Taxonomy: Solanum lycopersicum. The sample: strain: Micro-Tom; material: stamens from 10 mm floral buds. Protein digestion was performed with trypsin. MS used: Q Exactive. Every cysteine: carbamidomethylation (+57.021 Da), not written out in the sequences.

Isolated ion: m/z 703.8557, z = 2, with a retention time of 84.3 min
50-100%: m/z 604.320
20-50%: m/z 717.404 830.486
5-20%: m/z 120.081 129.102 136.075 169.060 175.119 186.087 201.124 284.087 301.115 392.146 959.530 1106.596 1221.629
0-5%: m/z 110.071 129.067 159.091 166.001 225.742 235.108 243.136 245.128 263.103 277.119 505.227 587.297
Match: GQDFELIPFGAGR
ID confidence: fair, 65%
Could also be: GQDFELLPFGAGR [speculative, 30%]
Mass alone cannot separate the I and L versions.
Neutral mass: 1405.697 Da
What each peak is under the best match: 175.119 y1; 604.320 y6; 717.404 y7; 830.486 y8; 959.530 y9; 1106.596 y10; 1221.629 y11; 186.087 b2; 301.115 b3; 587.297 y6-NH3; 169.060 b2-NH3; 284.087 b3-NH3; 129.067 internal-GA; 235.108 internal-DF-CO; 243.136 internal-EL; 245.128 internal-PF; 263.103 internal-DF; 277.119 internal-FE; 392.146 internal-DFE; 505.227 internal-DFEL; 120.081 imm F